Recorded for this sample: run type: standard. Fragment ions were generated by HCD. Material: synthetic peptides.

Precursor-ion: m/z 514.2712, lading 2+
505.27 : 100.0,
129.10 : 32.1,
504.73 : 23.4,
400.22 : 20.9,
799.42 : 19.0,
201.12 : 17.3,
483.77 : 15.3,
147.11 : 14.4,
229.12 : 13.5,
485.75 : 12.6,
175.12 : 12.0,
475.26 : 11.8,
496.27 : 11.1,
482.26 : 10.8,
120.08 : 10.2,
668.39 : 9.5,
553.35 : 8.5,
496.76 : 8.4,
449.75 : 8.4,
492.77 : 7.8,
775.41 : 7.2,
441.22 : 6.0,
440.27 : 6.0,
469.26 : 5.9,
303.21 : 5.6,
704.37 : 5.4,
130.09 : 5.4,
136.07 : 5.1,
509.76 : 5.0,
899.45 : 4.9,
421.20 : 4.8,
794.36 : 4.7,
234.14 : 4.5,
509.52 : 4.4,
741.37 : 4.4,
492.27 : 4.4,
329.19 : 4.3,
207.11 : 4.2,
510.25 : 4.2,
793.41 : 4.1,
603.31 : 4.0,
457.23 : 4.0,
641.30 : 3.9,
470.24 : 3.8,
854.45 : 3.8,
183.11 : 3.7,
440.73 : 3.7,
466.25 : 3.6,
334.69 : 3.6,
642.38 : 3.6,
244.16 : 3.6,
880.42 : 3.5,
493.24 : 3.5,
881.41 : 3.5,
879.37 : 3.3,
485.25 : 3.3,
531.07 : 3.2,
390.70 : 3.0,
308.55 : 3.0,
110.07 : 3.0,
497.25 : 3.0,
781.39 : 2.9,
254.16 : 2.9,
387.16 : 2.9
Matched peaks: 147.11 is y1, 303.21 is y2, 440.27 is y3, 553.35 is y4, 668.39 is y5, 334.69 is y5^2, 799.42 is y6, 400.22 is y6^2, 449.75 is y7^2, 229.12 is b2, 441.22 is b7^2, 129.10 is y1-H2O, 130.09 is y1-NH3, 201.12 is a2, 505.27 is prec-H2O^2, 110.07 is immonium H
Hits:
#1 EVMDLHRK [very high]
Modified residues: none; Molecular formula: C43H74N14O13S; Calculated monoisotopic mass: 1026.5280 Da; Error: -0.2 ppm; Share of listed intensity explained: 50%; Bonds covered: 7 of 7; Precursor neutral mass: 1026.528 Da